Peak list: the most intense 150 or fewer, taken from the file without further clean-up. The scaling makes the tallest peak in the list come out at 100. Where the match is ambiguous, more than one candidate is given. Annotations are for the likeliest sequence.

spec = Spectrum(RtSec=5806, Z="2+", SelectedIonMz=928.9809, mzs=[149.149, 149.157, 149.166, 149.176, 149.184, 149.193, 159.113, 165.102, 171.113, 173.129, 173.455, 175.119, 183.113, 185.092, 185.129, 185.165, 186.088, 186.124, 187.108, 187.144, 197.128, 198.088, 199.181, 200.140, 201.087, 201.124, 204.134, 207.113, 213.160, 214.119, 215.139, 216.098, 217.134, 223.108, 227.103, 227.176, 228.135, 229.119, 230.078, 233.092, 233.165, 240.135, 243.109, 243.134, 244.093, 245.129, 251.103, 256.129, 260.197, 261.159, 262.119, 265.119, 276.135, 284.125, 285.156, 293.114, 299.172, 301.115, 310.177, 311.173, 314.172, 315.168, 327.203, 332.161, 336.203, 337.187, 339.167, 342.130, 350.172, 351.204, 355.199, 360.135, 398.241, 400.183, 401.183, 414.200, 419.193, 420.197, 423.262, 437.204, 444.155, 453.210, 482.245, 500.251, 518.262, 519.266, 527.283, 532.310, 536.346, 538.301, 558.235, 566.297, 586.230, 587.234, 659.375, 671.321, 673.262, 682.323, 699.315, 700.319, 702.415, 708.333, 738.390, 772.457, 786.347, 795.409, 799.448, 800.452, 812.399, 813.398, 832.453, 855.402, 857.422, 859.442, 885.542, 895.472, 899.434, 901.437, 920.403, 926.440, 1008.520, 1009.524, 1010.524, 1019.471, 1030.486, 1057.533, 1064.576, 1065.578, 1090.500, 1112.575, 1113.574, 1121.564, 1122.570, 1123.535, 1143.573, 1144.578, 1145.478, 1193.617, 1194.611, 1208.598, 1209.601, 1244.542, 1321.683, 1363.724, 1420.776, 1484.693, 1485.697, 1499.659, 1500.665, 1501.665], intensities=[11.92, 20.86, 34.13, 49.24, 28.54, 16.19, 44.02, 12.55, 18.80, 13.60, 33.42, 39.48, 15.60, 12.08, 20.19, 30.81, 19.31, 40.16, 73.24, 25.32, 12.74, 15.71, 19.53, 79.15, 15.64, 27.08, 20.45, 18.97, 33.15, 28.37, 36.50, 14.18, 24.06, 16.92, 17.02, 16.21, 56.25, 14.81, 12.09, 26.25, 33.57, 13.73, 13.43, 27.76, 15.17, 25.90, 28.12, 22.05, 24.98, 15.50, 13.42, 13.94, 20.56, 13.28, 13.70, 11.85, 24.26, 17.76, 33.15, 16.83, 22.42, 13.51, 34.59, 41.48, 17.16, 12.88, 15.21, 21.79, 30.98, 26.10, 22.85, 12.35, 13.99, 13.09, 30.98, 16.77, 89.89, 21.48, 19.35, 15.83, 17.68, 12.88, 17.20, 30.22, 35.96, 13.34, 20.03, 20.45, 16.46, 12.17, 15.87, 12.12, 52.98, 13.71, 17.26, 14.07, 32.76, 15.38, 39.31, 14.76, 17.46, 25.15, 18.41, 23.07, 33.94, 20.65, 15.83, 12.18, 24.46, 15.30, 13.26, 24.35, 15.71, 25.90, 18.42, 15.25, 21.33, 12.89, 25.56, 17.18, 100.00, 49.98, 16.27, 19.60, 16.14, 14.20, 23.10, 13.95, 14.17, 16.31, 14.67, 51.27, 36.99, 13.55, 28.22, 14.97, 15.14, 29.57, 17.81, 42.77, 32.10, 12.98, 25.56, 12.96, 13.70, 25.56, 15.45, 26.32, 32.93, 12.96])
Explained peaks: {"419.193": "b4-H2O", "187.108": "b2", "1121.564": "y10", "159.113": "a2", "1208.598": "y11", "332.161": "b3-H2O", "1122.570": "y10 iso1", "518.262": "b5-H2O", "310.177": "y2", "1209.601": "y11 iso1", "350.172": "b3", "1321.683": "y12", "420.197": "b4-H2O iso1", "423.262": "y3", "536.346": "y4", "437.204": "b4", "895.472": "y8", "519.266": "b5-H2O iso1"}
Shortlist:
1) SVYSVISPEGC(+57.02)AAILYK	99%
Modified residues: carbamidomethylation on C11; Precursor mass error: +4.4 ppm; Explained intensity: 18%; Backbone bonds with an ion: 10 of 16; Source protein: Acetyl-coenzyme A carboxylase carboxyl transferase subunit alpha (accA, Q8RG99); Location: 215-231; Taxon: Fusobacterium nucleatum; Residues the ladder does not order: S1-V2, P8-E9, G10-A13, Y16-K17

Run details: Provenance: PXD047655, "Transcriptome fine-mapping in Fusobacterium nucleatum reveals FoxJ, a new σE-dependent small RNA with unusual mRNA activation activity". The sample analysed here came from Fusobacterium nucleatum subsp. nucleatum ATCC 23726. Conditions of this sample: strain: ATCC 23726; material: cells; genome: NZ_CP028109.1. The protease used was trypsin. MS/MS on Orbitrap Fusion, fragmentation by HCD.